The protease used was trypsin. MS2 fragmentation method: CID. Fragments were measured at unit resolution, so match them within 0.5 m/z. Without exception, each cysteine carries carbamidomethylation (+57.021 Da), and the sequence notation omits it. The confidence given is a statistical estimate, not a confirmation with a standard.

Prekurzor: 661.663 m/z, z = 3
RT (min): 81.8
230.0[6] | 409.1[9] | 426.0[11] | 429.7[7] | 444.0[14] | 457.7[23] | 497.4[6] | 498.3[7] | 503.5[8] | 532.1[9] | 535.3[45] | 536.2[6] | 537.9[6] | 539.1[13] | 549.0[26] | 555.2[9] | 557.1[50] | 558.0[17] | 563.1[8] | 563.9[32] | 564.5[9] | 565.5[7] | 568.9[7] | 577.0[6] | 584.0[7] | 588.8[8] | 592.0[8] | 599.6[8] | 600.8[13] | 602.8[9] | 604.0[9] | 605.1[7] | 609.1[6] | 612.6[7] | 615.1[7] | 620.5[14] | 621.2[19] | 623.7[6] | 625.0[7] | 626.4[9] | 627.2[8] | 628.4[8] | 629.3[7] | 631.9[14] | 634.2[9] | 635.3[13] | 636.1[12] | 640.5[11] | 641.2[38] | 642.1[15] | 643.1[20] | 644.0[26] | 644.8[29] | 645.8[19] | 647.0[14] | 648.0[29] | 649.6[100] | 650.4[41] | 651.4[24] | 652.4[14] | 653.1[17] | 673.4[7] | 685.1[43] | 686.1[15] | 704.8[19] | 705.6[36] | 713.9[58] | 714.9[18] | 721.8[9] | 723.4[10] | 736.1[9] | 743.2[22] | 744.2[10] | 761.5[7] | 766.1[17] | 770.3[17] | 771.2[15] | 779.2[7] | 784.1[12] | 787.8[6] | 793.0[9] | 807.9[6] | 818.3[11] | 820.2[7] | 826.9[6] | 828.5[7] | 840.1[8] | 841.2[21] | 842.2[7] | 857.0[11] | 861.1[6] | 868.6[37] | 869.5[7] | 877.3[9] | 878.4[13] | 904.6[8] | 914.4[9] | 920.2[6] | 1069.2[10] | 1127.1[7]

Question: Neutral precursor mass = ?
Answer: 1981.967 Da, where the mass equals 3 times (m/z − 1.00728).

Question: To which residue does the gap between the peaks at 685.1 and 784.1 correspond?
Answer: Gap: 99.0 | Match: valine (V) | Residue mass: 99.1

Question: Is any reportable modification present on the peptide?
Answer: No, there is none to report.

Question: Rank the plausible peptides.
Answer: TQTIIWNGPMGVFEFDK [99%]

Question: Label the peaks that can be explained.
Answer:
- 230.0: b2
- 409.1: y3
- 426.0: b4-H2O
- 444.0: b4
- 457.7: b8++
- 535.3: y9++
- 537.9: y4
- 539.1: b5-H2O
- 557.1: b5
- 558.0: b5 M+1
- 563.9: y10++
- 620.5: y11++
- 649.6: b12++
- 685.1: y5
- 686.1: y5 M+1
- 713.9: y12++
- 723.4: b13++
- 743.2: b6
- 744.2: b6 M+1
- 770.3: y13++
- 784.1: y6
- 787.8: b14++
- 826.9: y14++
- 841.2: y7
- 842.2: y7 M+1
- 877.3: y15++
- 914.4: b8
- 1069.2: y9

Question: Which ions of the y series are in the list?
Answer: y3, y4, y5, y6, y7, y9, y10, y11, y12, y13, y14 and y15.